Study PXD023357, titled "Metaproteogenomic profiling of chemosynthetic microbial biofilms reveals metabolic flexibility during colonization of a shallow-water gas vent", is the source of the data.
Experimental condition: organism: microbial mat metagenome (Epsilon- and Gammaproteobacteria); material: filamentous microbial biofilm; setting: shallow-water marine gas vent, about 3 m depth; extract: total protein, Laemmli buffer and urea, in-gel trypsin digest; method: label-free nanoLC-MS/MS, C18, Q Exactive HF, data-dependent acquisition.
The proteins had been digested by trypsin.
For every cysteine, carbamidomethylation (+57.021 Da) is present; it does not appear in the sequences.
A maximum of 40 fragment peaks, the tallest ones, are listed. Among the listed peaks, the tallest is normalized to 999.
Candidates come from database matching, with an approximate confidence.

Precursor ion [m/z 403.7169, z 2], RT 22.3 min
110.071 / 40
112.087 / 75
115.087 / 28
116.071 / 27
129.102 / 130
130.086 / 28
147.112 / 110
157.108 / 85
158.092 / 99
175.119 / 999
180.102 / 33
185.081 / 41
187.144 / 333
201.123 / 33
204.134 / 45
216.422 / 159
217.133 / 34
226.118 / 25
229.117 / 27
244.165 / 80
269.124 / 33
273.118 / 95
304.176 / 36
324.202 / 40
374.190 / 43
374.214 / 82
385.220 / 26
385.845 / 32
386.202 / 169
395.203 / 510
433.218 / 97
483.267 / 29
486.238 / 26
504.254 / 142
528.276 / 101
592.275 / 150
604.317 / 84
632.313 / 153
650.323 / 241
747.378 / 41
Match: RFEAAGR
P(correct): 0.95
Mods: none
Chemical formula: C34H55N13O10
Share of listed intensity explained: 57%
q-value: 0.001
Residues the ladder does not order: A5-G6
Fragment assignments: [(112.087, "imm R-NH3"), (157.108, "y1-H2O"), (158.092, "y1-NH3"), (175.119, "y1"), (304.176, "b2"), (374.214, "y4"), (395.203, "p-NH3^2"), (433.218, "b3"), (504.254, "b4"), (604.317, "a6"), (632.313, "b6"), (650.323, "y6")]